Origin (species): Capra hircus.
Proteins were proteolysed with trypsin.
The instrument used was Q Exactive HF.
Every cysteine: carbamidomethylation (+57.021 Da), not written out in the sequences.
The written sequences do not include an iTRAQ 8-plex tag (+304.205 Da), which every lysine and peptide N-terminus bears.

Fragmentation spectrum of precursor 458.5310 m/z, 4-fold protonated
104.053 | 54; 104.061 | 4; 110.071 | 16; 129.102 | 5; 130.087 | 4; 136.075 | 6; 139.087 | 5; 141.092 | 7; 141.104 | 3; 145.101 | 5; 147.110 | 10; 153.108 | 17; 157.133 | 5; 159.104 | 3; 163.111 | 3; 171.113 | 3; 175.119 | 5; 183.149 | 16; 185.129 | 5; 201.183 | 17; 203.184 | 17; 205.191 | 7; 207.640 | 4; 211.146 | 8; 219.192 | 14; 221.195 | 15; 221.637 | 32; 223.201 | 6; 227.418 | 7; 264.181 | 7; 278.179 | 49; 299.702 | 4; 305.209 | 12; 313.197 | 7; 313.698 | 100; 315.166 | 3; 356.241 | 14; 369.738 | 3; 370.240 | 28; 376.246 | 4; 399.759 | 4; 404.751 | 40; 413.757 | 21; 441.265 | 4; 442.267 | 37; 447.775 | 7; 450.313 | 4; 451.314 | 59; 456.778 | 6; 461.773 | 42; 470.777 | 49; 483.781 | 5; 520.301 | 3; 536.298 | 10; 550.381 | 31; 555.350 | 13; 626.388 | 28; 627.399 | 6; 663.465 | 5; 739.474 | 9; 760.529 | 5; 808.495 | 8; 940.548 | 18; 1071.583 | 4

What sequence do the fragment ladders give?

For precursor m/z 458.5310 and charge 4+: neutral mass 1830.095 Da.

y series read C-terminus first; origin at water plus a proton (19.018):
y1 451.314: +432.296 = K(+304.21)
y2 550.381: +99.067 = V
y3 663.465: +113.084 = L/I
y4 760.529: +97.064 = P
The whole peptide (MH+) lies 1070.57 above the last y ion, matching residues not identified by this step

b series | from N-terminus | start H+ (1.007):
b1 442.267: +441.260 = H with the terminal +304.21
b2 555.350: +113.083 = L/I
b3 626.388: +71.038 = A
b4 739.474: +113.086 = L/I
b6 940.548: +201.074 = perhaps N + S (order unknown)
b7 1071.583: +131.035 = M

Reading, N- to C-terminus: HLAL[gap 201.074]MPLVK (unresolved stretches are given as masses). I and L are not distinguished.

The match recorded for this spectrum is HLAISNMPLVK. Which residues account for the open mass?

The gap of 201.074 is SN, calculated 201.075.
Total: 1830.101 Da calculated, 1830.095 Da from the precursor.

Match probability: 99%
Fragment ions: 104.053 (Imm-M); 110.071 (Imm-H); 157.133 (internal-LA-CO); 185.129 (internal-LA); 221.637 (b1 2+); 278.179 (b2 2+); 305.209 (tag ion); 313.698 (b3 2+); 315.166 (internal-ISN); 370.240 (b4 2+); 404.751 (b5-H2O 2+); 413.757 (b5 2+); 442.267 (b1); 451.314 (y1); 461.773 (b6-H2O 2+); 470.777 (b6 2+); 536.298 (b7 2+); 550.381 (y2); 555.350 (b2); 626.388 (b3); 663.465 (y3); 739.474 (b4); 760.529 (y4); 808.495 (b5-H2O); 940.548 (b6); 1071.583 (b7)